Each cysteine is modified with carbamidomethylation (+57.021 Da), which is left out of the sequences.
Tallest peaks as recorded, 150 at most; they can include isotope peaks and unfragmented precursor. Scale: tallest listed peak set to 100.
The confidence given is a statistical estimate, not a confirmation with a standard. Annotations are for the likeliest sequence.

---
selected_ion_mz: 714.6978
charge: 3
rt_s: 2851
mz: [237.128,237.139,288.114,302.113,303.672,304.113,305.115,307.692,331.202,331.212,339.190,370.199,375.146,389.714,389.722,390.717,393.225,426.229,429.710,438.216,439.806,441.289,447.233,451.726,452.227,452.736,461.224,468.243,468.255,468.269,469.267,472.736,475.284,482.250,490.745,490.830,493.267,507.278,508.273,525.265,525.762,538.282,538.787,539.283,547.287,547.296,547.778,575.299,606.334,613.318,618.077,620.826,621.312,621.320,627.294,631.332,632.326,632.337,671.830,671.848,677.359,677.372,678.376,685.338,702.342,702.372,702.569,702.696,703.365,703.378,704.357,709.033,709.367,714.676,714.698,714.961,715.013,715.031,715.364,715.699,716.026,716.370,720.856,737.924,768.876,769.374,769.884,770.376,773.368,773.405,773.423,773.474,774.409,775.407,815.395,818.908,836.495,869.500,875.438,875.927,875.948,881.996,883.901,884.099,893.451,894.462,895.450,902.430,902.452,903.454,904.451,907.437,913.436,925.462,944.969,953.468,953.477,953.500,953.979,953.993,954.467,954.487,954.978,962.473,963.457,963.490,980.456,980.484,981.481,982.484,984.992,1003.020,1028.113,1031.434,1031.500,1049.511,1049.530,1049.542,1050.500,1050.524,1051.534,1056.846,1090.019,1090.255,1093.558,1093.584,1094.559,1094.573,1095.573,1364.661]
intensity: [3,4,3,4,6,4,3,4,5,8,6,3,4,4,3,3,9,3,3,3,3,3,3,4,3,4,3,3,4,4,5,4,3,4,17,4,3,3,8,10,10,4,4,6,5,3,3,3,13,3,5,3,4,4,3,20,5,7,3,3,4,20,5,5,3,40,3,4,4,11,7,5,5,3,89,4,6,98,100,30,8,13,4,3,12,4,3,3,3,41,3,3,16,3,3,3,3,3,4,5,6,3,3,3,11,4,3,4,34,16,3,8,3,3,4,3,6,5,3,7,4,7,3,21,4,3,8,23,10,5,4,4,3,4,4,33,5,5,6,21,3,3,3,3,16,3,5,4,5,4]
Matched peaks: y3 = 331.212, y4 = 468.269, y5 = 631.332, y6 = 702.372, y7 = 773.405, y8 = 902.452, y8^2 = 451.726, y9 = 1049.511, y9^2 = 525.265, y12 = 1364.661, y14^2 = 768.876, y16^2 = 875.438, y18^2 = 953.477, y19^2 = 1003.020, b2 = 237.139, b4 = 393.225, b6 = 606.334, b6^2 = 303.672, b7 = 677.372, b7^2 = 339.190, b8^2 = 389.714, b9 = 893.451, b9^2 = 447.233, b10 = 980.484, b10^2 = 490.745, b11 = 1093.558, b11^2 = 547.287, b12^2 = 620.826, b13^2 = 685.338, b14^2 = 720.856, y9-18 = 1031.500, y18-17^2 = 944.969, b9-18^2 = 438.216, b10-18 = 962.473, b10-17 = 963.457, b11-18^2 = 538.282, precursor-17^3 = 709.033, precursor^3 = 714.698, TDS internal = 304.113, y8^2 isotope = 452.227, y9^2 isotope = 525.762, b11-18^2 isotope = 538.787, y5 isotope = 632.337, b7 isotope = 678.376, precursor-17^3 isotope = 709.367, precursor^3 isotope = 715.031, precursor^3 2nd isotope = 715.364, precursor^3 3rd isotope = 715.699, y14^2 isotope = 769.374, y7 isotope = 774.409, y7 2nd isotope = 775.407, b9 isotope = 894.462, y8 isotope = 903.454, y8 2nd isotope = 904.451, y18^2 isotope = 953.979, y18^2 2nd isotope = 954.487, b10 isotope = 981.481, b10 2nd isotope = 982.484, b11 isotope = 1094.559
Proposed peptide: HVGVNVATDSLFEAAYHGVR (firm)
Monoisotopic mass: 2141.0654 Da
Share of listed intensity explained: 69%
Protein: Indolepyruvate oxidoreductase subunit IorA (NEF87_005012, A0ABY6I2C8)
Organism: Candidatus Lokiarchaeum
Precursor neutral mass: 2141.072 Da
Residues the ladder does not order: G3-V4, N5-V6, G18-R20

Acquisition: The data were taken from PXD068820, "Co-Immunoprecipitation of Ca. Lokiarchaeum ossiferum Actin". Species sampled: Candidatus Lokiarchaeum ossiferum. Conditions of this sample: material: formaldehyde-crosslinked cell lysate; treatment: anti-Lokiactin antibody pull-down; extract: immunoprecipitation, on-bead digest. Digestion: trypsin. Data acquired on timsTOF HT.